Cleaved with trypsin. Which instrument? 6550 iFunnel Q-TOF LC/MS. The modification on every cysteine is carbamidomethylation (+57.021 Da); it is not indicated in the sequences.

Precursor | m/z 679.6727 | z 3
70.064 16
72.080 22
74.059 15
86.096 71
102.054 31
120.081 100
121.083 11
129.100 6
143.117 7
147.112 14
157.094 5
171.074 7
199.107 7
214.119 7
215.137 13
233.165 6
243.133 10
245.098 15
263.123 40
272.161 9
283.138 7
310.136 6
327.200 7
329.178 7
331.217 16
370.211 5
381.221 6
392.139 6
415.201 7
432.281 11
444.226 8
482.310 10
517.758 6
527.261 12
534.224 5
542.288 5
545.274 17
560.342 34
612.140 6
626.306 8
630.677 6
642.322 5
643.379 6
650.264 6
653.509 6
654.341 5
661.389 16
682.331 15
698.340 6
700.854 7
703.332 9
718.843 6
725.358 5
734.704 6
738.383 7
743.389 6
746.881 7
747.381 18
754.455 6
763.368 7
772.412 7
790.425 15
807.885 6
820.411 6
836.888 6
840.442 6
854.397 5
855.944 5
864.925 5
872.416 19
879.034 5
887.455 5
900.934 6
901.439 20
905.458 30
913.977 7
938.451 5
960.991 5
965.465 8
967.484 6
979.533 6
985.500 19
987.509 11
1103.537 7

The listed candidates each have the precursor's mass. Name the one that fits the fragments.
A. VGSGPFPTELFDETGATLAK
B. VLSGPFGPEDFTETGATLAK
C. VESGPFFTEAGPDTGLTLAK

(A)

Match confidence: 0.99
Ions assigned: 120.081 is F immonium, 86.096 is L/I immonium, 560.342 is y6, 102.054 is E immonium, 905.458 is y9, 72.080 is V immonium, 872.416 is b9, 985.500 is b10, 545.274 is b6, 661.389 is y7, 70.064 is P immonium, 790.425 is y8, 74.059 is y1 2+, 147.112 is y1, 215.137 is internal-TL, 527.261 is b6-H2O, 121.083 is F immonium isotope, 432.281 is y4, 243.133 is internal-EL, 272.161 is y6-NH3 2+, 703.332 is internal-PTELFD, 444.226 is y9-H2O 2+, 746.881 is y14 2+, 772.412 is y8-H2O, 283.138 is b4-H2O, 199.107 is internal-PT, 698.340 is y13 2+, 643.379 is y7-H2O, 967.484 is b10-H2O, 517.758 is y10-H2O 2+, 820.411 is y15 2+, 854.397 is b9-H2O, 887.455 is y9-H2O, 642.322 is b7, 725.358 is b8-H2O, 157.094 is b2